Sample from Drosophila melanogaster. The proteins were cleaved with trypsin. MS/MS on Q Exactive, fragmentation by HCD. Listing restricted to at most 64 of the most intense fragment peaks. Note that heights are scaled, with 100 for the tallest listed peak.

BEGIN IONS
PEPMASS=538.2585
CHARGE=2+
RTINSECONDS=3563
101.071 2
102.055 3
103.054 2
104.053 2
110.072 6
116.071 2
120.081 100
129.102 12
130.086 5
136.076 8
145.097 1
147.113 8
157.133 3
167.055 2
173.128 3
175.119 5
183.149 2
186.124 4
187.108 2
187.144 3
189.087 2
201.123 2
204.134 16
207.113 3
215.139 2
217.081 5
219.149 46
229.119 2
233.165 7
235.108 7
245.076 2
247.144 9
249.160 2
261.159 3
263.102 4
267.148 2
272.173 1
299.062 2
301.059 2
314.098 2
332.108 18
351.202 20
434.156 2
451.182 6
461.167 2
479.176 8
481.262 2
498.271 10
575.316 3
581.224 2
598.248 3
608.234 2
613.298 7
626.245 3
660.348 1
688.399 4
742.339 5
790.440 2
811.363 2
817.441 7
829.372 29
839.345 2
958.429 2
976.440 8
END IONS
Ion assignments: 147.113: y1 | 204.134: y2 | 351.202: y3 | 498.271: y4 | 613.298: y5 | 742.339: y6 | 829.372: y7 | 976.440: y8 | 247.144: b2 | 129.102: y1-H2O | 130.086: y1-NH3 | 186.124: y2-H2O | 187.108: y2-NH3 | 811.363: y7-H2O | 958.429: y8-H2O | 219.149: a2 | 189.087: int. SE-CO | 207.113: int. FS-CO | 217.081: int. SE | 235.108: int. FS | 245.076: int. ED | 263.102: int. DF | 314.098: int. SED-H2O | 332.108: int. SED | 479.176: int. FSED | 102.055: Imm-E | 120.081: Imm-F
Best match: VFSEDFFGK
Match probability: 99%
Modifications: none
Precursor mass error: +0.2 ppm
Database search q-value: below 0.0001
Source protein: E1 ubiquitin-activating enzyme (Uba1, Q8T0L3)
Residues: 694-702
Organism: Drosophila melanogaster
Measured neutral mass: 1074.502 Da